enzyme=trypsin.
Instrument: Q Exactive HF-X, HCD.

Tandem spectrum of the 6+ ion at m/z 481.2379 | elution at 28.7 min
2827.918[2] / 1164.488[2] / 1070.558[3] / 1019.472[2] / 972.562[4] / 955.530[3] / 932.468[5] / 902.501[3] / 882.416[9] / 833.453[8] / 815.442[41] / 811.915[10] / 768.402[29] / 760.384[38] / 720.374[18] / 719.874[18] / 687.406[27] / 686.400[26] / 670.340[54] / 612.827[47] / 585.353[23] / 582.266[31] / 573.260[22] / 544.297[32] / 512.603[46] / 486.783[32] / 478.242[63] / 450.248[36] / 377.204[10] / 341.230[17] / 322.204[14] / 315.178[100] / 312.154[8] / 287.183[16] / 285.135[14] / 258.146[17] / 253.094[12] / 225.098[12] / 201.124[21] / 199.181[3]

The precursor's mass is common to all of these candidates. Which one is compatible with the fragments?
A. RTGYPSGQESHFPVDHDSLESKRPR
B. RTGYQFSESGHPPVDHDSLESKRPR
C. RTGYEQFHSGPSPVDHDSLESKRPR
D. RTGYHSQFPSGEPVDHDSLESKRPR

It is C, RTGYEQFHSGPSPVDHDSLESKRPR.

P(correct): 99%
Fragment matches: 322.204 is y(5)^2, 972.562 is y(8), 486.783 is y(8)^2, 544.297 is y(9)^2, 612.827 is y(10)^2, 670.340 is y(11)^2, 719.874 is y(12)^2, 768.402 is y(13)^2, 512.603 is y(13)^3, 811.915 is y(14)^2, 932.468 is y(17)^2, 315.178 is b(3), 478.242 is b(4), 882.416 is b(7), 1019.472 is b(8), 582.266 is b(10)^2, 955.530 is y(8)-17, 1070.558 is y(9)-17, 573.260 is b(10)-18^2, 287.183 is a(3), 450.248 is a(4), 201.124 is SL internal, 225.098 is HS internal, 253.094 is DH internal, 285.135 is FH internal, 312.154 is PVD internal, 720.374 is y(12)^2 isotope